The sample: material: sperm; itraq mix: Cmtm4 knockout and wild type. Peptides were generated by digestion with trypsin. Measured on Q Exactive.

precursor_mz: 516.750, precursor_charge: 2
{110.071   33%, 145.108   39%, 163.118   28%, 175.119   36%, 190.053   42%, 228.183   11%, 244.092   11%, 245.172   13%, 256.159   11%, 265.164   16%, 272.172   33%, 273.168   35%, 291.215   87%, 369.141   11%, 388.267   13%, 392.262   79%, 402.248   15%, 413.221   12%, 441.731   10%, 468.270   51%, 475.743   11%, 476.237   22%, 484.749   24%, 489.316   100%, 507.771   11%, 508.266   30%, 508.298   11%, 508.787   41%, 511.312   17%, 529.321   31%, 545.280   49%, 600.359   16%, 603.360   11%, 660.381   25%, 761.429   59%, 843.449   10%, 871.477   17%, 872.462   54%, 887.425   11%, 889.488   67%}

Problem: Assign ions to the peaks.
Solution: y1 +K(+144.10) at 291.22 | y2 +T at 392.26 | y3 +H at 529.32 | y4 +A at 600.36 | y6 +EN at 843.45 | b1 +(+42.01)-M(+15.99) at 190.05 | y3-18 at 511.31 | y6-18(2+) at 413.22 | b3-64 at 369.14 | p-64(2+) at 484.75 | immonium H at 110.07 | intact tag at 145.11

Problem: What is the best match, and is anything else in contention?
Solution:
  (+42.01)-M(+15.99)ENAHTK(+144.10) 0.99

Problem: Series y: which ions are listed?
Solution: y1, y2, y3, y4 and y6.

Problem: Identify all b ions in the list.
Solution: b1.